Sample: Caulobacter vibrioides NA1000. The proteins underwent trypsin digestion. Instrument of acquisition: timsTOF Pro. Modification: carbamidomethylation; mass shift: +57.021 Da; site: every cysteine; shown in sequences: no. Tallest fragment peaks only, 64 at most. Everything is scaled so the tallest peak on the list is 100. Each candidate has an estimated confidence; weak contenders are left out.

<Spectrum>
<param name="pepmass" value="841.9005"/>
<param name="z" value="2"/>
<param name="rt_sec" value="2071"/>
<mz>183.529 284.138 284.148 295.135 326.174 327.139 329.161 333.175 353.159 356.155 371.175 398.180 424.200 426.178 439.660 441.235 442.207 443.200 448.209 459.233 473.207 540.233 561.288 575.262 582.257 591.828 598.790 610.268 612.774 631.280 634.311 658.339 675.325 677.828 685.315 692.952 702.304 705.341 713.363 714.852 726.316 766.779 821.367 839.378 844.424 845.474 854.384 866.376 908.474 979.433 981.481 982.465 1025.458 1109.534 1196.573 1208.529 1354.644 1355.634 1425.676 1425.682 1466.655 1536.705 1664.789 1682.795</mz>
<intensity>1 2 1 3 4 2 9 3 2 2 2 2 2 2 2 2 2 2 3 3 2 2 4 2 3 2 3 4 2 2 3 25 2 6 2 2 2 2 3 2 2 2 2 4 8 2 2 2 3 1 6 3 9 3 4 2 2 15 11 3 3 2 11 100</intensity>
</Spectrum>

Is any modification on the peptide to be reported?
No modification to report.

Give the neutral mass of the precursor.
The calculation (m/z − 1.00728) × 2 returns 1681.786 Da.

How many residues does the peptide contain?
It contains 16 residues.

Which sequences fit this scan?
AWASASGAHWPLDDAK
Confidence: confident, 99%

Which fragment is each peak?
m/z 1682.795: p
m/z 658.339: y6
m/z 1425.676: y14
m/z 329.161: b3
m/z 1025.458: b10
m/z 844.424: y7
m/z 677.828: y13^2+
m/z 981.481: y8
m/z 1196.573: y11
m/z 839.378: b9
m/z 326.174: int. PLD
m/z 561.288: y5
m/z 448.209: y4
m/z 333.175: y3
m/z 1109.534: y10
m/z 598.790: y11^2+
m/z 634.311: y12^2+
m/z 353.159: int. SGAH
m/z 631.280: b7
m/z 398.180: b4-H2O
m/z 821.367: b9-H2O
m/z 1354.644: y13
m/z 1536.705: b15

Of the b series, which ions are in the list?
b3, b7, b9, b10 and b15.